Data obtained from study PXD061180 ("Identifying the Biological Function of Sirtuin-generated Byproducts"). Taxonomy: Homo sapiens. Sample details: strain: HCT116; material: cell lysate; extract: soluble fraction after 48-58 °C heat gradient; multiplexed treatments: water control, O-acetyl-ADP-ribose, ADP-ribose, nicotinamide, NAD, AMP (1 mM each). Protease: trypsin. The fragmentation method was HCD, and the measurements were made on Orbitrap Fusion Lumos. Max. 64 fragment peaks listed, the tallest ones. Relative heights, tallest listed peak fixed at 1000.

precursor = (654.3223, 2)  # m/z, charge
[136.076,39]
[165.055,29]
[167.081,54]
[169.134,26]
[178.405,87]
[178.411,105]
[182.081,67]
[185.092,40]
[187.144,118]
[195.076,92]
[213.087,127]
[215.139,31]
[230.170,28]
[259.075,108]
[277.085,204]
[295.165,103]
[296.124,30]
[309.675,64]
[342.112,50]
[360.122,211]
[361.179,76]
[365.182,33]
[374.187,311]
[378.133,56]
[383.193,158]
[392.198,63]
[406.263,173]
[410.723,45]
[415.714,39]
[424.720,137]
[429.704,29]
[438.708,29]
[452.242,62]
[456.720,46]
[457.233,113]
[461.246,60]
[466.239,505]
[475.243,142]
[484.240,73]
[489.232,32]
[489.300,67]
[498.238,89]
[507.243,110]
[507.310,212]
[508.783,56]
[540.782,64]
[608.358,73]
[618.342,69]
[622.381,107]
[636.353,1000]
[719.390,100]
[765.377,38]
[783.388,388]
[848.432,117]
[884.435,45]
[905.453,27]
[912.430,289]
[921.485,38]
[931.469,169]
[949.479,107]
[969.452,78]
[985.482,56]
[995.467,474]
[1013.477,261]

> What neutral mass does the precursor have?
It comes to 1306.630 Da, via (m/z − 1.00728) × 2.

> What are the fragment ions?
y1	182.081
y2	295.165
b1	406.263
b2	507.310
b3	636.353
b4	783.388
b5	912.430
b6	1013.477
y4-H2O	507.243
b2-H2O	489.300
b3-H2O	618.342
b4-CH4SO	719.390
b4-H2O	765.377
b5-CH4SO	848.432
b6-CH4SO	949.479
b6-H2O	995.467
a3	608.358
a5	884.435
a6	985.482
internal TI-CO	187.144
internal TI	215.139
internal EM(+15.99)-H2O	259.075
internal EM(+15.99)	277.085
internal TEM(+15.99)-H2O	360.122
internal TEM(+15.99)	378.133
imm. Y	136.076

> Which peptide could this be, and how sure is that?
1) (+304.21)-TTEM(+15.99)ETIY, probability 99%

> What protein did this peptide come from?
RuvB-like 2 (RUVBL2, Q9Y230), residues 165 to 172.

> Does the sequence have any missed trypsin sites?
The peptide contains none.